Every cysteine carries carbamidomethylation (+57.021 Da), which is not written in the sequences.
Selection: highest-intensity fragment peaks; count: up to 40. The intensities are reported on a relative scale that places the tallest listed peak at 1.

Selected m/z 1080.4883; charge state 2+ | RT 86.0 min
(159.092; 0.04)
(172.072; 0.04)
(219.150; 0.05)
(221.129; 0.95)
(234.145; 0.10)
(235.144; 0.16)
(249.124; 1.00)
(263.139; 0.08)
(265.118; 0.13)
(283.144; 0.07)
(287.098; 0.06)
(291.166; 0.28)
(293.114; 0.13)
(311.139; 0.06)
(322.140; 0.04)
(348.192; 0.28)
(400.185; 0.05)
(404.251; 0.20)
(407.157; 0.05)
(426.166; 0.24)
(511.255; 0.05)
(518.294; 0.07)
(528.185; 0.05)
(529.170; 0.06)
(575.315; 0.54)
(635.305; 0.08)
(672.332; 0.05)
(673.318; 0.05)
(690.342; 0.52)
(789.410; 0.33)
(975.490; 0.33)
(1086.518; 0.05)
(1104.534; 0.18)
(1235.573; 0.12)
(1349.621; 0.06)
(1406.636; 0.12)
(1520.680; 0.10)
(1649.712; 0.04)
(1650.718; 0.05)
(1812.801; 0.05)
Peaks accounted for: 234.145 (y2) | 291.166 (y3) | 404.251 (y4) | 518.294 (y5) | 575.315 (y6) | 690.342 (y7) | 789.410 (y8) | 975.490 (y9) | 1104.534 (y10) | 1235.573 (y11) | 1349.621 (y12) | 1406.636 (y13) | 1520.680 (y14) | 1649.712 (y15) | 1812.801 (y16) | 249.124 (b2) | 348.192 (b3) | 511.255 (b4) | 672.332 (y7-H2O) | 673.318 (y7-NH3) | 1086.518 (y10-H2O) | 221.129 (a2) | 172.072 (int. NG) | 235.144 (int. VY-CO) | 263.139 (int. VY) | 265.118 (int. YE-CO) | 287.098 (int. DGN) | 293.114 (int. YE) | 400.185 (int. DGNL) | 407.157 (int. YEN) | 159.092 (Imm-W) | 1650.718 (y15 isotope)
Peptide: TFVYENGNMEWVDGNLGSK
Assignment confidence: very high, 99%
Mods: none
Elemental formula: C95H138N24O32S
Calculated monoisotopic mass: 2158.9630 Da
Explained intensity: 91%
Cleavages seen: 16 of 18
From protein: Iron-sulfur cluster assembly SufBD family protein SAV0846 (SAV0846, Q99VF9)
Species: Staphylococcus aureus
Observed mass: 2158.962 Da
Residues whose order the peaks leave open: T1-F2, S18-K19

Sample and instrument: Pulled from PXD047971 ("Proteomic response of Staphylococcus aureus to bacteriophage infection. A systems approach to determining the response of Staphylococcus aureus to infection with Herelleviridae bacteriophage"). Sample origin: Staphylococcus aureus. Sample conditions: strain: SA191REV (sequence type 239); material: cells; medium: LB. Peptides were generated by digestion with trypsin. Run on Q Exactive HF.